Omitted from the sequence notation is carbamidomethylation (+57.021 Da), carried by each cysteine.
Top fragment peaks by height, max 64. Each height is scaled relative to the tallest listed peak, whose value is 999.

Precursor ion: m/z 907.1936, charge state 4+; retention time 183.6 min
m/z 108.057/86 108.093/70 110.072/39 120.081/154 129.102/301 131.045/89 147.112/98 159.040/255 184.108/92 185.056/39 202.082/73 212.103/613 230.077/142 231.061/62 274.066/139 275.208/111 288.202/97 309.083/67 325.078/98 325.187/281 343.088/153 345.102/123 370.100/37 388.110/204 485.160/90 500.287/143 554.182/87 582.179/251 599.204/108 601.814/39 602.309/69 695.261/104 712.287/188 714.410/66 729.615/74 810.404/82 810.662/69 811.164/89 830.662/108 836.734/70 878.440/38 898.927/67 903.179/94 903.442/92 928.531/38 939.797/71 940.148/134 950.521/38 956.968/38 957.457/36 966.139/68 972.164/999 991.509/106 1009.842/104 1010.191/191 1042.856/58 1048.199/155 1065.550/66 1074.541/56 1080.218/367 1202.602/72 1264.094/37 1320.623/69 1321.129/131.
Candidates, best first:
1. (carb)-DDNPNLPPLVRPEVDVMCTAFHDNEATFLKK | less likely
Observed mass: 3624.745 Da
Peak assignments:
immonium H	110.072
immonium F	120.081
y1-H2O	129.102
a1	131.045
y1	147.112
b1	159.040
internal-NP-CO	184.108
internal-DN-CO	202.082
internal-NP	212.103
internal-DN	230.077
b2	274.066
y2	275.208
internal-PNL	325.187
b3-H2O	370.100
b3	388.110
b4	485.160
b5-NH3	582.179
b5	599.204
y10 2+	601.814
b6-NH3	695.261
b6	712.287
y21 3+	836.734
b16-NH3 2+	898.927
y24 3+	939.797
y8	950.521
y25 3+	972.164
y26 3+	1009.842
y9	1065.550
y28 3+	1080.218
y10	1202.602

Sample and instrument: The sample is from Macaca mulatta. The sample: material: cerebrospinal fluid. Proteins were cut into peptides with trypsin. Fragmentation: HCD; instrument: Q Exactive.